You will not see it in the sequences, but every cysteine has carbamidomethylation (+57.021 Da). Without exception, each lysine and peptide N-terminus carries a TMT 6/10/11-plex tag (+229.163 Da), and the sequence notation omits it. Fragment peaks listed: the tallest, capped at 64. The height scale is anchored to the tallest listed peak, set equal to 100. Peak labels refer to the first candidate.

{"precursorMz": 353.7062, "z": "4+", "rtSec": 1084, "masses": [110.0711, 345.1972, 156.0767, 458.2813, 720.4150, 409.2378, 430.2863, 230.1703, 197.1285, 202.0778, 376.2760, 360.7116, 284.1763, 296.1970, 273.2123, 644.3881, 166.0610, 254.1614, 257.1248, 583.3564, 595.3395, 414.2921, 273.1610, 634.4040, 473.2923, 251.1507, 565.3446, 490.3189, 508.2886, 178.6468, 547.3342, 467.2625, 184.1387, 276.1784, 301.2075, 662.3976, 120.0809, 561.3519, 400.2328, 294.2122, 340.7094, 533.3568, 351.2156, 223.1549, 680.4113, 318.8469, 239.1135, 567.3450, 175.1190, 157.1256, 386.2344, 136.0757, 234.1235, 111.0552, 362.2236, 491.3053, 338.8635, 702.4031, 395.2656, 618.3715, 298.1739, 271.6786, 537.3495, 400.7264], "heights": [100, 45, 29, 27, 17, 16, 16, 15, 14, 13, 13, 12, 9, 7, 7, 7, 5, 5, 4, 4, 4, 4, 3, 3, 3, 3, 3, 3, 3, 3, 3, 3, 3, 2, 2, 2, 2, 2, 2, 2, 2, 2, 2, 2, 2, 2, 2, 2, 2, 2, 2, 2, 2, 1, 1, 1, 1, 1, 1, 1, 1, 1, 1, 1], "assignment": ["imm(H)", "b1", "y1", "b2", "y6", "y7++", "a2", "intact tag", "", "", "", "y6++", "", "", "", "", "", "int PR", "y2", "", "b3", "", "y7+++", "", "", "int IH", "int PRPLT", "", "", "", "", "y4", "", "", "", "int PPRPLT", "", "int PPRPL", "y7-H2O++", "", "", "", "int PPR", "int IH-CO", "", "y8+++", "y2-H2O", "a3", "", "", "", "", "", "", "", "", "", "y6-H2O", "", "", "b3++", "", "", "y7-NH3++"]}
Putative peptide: DIHPPRPLTH
Confidence in the match: secure
Not ruled out: none
Modifications: only the fixed ones | Monoisotopic mass: 1410.7935 Da | Precursor error: +1.6 ppm | Bond coverage: 7 of 9 | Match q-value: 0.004 | Neutral mass: 1410.796 Da | Cleavage: one end was not made by the enzyme | Stretches of unproven order: P5-R6, P7-L8

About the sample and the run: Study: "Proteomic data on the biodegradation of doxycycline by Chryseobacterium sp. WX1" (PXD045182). The sample was taken from Chryseobacterium sp. P567. Experimental condition: strain: WX1; material: cells; time: 24 h; medium: doxycycline degradation medium. Digestion: trypsin. Instrument: Orbitrap Exploris 480, HCD.